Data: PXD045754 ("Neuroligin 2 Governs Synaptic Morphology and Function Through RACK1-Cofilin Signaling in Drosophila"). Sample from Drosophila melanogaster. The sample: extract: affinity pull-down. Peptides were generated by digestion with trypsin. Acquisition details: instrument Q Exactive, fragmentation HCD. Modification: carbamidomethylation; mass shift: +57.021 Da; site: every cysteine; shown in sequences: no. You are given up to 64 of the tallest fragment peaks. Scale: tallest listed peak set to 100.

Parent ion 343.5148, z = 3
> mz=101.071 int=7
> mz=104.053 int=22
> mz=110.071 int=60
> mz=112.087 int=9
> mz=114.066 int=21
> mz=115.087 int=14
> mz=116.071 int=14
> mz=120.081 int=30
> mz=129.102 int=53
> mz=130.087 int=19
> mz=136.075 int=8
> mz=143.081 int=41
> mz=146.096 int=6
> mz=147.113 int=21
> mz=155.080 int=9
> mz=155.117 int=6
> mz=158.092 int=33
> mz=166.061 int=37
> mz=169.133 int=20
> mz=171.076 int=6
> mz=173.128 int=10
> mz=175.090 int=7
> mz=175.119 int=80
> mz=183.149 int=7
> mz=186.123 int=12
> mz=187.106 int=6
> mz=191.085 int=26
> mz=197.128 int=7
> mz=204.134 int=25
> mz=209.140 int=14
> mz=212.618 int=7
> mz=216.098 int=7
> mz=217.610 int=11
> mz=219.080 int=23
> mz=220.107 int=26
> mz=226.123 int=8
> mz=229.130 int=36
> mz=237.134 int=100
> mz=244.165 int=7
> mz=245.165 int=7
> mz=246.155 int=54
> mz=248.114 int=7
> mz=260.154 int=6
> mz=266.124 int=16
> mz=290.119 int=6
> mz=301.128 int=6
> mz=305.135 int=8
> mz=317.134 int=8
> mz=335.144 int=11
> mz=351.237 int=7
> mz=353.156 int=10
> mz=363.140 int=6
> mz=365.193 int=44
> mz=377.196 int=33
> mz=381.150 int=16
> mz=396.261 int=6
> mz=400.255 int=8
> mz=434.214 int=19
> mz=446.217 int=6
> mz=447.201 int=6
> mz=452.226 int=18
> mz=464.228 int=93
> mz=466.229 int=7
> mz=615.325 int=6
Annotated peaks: 237.134 (b2); 464.228 (y4); 175.119 (y1); 110.071 (immonium H); 246.155 (y2); 365.193 (b3); 229.130 (y2-NH3); 158.092 (y1-NH3); 377.196 (y3); 191.085 (int. SM-CO); 219.080 (int. SM); 104.053 (immonium M); 434.214 (b4-H2O); 452.226 (b4); 266.124 (int. HQ); 209.140 (a2); 335.144 (int. HQS-H2O); 217.610 (b4-H2O^2+); 353.156 (int. HQS); 112.087 (immonium R-NH3); 216.098 (int. QS); 101.071 (immonium Q); 447.201 (y4-NH3); 446.217 (y4-H2O)
Possible sequences:
- VHQSISMAR - very high, 99%
Modified residues: none; Elemental formula: C42H73N15O13S; Calculated mass: 1027.5233 Da; Precursor mass error: -0.7 ppm; Intensity explained: 58%; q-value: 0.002; Residues whose order the peaks leave open: V1-H2